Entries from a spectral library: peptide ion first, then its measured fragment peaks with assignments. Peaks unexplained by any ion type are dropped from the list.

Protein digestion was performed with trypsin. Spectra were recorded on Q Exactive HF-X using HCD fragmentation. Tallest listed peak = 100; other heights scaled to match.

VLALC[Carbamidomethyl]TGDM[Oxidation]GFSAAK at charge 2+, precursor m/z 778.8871
133.045=13 [immonium C(cam)]
147.115=9 [y1]
185.167=58 [a2]
213.163=84 [b2]
218.152=10 [y2]
284.201=100 [b3]
369.291=13 [a4]
376.225=14 [y4]
397.287=10 [b4]
580.747=18 [y11(2+)]
727.356=13 [y7]
899.405=32 [y9]
936.455=14 [y10-CH4SO]
1000.456=46 [y10]
1096.493=19 [y11-CH4SO]
1160.485=48 [y11]
1209.579=8 [y12-CH4SO]
1273.570=16 [y12]
1344.604=18 [y13]
Certainty: very strong

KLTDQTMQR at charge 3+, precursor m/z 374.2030
101.073=11 [immonium Q]
104.055=28 [immonium M]
112.089=12 [immonium R-NH3]
158.094=11 [y1-NH3]
175.121=81 [y1]
242.189=12 [b2]
286.155=26 [y2-NH3]
303.182=89 [y2]
434.224=100 [y3]
458.268=29 [b4]
535.274=43 [y4]
586.328=10 [b5]
Certainty: very strong